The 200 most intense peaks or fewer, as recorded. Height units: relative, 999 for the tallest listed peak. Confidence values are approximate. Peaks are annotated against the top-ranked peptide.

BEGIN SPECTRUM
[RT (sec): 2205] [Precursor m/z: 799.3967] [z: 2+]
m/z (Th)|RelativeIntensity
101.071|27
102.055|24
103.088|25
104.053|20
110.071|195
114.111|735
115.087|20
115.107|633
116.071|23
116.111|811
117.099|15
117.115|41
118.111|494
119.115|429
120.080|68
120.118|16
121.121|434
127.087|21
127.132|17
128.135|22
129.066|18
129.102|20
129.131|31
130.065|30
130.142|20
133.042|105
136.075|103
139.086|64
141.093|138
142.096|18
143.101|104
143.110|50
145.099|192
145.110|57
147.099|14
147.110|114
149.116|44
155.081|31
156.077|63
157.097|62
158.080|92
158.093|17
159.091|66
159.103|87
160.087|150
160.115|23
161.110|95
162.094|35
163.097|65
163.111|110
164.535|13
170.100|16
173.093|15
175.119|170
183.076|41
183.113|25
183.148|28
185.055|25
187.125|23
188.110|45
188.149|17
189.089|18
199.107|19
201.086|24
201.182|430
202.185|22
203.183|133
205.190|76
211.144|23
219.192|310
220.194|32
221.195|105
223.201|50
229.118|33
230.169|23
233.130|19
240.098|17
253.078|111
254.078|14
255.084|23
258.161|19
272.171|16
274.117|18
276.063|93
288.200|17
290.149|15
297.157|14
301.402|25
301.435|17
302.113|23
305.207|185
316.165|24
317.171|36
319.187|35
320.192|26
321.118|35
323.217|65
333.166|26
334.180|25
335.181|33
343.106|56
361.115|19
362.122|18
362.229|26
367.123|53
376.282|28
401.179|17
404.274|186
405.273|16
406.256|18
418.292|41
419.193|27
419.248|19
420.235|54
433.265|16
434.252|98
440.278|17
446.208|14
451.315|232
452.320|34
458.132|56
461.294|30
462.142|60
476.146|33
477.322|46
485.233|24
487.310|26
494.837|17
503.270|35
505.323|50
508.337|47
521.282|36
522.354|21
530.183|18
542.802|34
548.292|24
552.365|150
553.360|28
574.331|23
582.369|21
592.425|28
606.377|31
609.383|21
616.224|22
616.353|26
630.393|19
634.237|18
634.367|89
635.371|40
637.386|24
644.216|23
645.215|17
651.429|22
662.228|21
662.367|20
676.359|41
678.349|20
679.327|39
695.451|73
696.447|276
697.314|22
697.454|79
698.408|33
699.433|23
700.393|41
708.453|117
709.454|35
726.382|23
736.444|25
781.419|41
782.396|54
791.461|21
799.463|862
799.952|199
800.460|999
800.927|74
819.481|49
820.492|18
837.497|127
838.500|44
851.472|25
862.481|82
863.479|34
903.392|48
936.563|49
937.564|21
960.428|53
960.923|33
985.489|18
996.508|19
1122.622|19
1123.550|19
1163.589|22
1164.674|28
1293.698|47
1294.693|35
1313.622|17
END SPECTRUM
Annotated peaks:
  451.315 y1
  552.365 y2
  651.429 y3
  708.453 y4
  837.497 y5
  419.248 y5^2
  936.563 y6
  201.086 b2
  361.115 b3
  476.146 b4
  662.228 b5
  819.481 y5-H2O
  183.076 b2-H2O
  343.106 b3-H2O
  458.132 b4-H2O
  644.216 b5-H2O
  102.055 a1
  173.093 a2
  133.042 C(cam) immonium
  159.091 W immonium
  114.111 tag reporter
  115.107 tag reporter
  116.111 tag reporter
  117.115 tag reporter
  118.111 tag reporter
  119.115 tag reporter
  120.118 tag reporter
  121.121 tag reporter
  452.320 y1 iso1
  645.215 b5-H2O iso1
  709.454 y4 iso1
  838.500 y5 iso1
  937.564 y6 iso1
Candidate sequences: {"EAC[Carbamidomethyl]DWVEGVTK[iTRAQ8plex]": 0.90}
Mods: carbamidomethylation on C3 and an iTRAQ 8-plex tag on K11
Precursor error: +1.7 ppm
Share of listed intensity explained: 34%
Bonds covered: 9 of 10
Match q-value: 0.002
Measured neutral mass: 1596.779 Da
Stretches of unproven order: E1-A2

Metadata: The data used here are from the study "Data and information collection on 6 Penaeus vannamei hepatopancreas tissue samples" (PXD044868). Origin (species): Penaeus vannamei. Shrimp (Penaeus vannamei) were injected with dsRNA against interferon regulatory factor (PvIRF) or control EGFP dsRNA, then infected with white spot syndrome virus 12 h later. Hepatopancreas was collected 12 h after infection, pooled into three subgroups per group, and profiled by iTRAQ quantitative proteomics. Conditions of this sample: material: hepatopancreas; treatment: white spot syndrome virus infection; time: 12 h post infection. The proteins were cleaved with trypsin. Acquired on Q Exactive HF.